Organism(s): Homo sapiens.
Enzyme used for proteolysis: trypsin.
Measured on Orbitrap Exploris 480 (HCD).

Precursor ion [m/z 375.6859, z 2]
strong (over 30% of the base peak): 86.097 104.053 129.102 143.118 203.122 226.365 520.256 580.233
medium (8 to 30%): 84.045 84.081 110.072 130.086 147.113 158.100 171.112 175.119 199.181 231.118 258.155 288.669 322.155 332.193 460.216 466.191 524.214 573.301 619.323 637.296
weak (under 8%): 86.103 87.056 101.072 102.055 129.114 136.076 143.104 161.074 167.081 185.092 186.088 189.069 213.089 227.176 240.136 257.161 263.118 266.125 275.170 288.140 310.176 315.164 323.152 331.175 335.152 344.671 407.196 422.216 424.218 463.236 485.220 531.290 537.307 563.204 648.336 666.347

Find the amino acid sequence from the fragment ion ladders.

The neutral mass of the precursor (m/z 375.6859, 2+) is 749.357 Da.

y fragments, read from the C-terminus, starting with one water and one proton (19.018):
y1 147.113: +128.095 = K
y2 275.170: +128.057 = Q
y3 332.193: +57.023 = G
y4 463.236: +131.043 = M
y5 520.256: +57.020 = G
y6 619.323: +99.067 = V
From the last y ion to the whole peptide (MH+): 131.04 = M

b ladder from the N-terminus, baseline proton = 1.007:
b2 231.118: +230.111 = a gap consistent with M + V
b3 288.140: +57.022 = G

Assigned peptide MVGMGQK, theoretical mass 749.356 Da.

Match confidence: firm
Matched peaks:
mz,ion
203.122,a2
520.256,y5
104.053,imm. M
129.102,y1-H2O
619.323,y6
84.081,imm. K-NH3
84.045,imm. Q-NH3
147.113,y1
332.193,y3
231.118,b2
130.086,y1-NH3
463.236,y4
101.072,imm. Q
315.164,y3-NH3
288.140,b3
275.170,y2
257.161,y2-H2O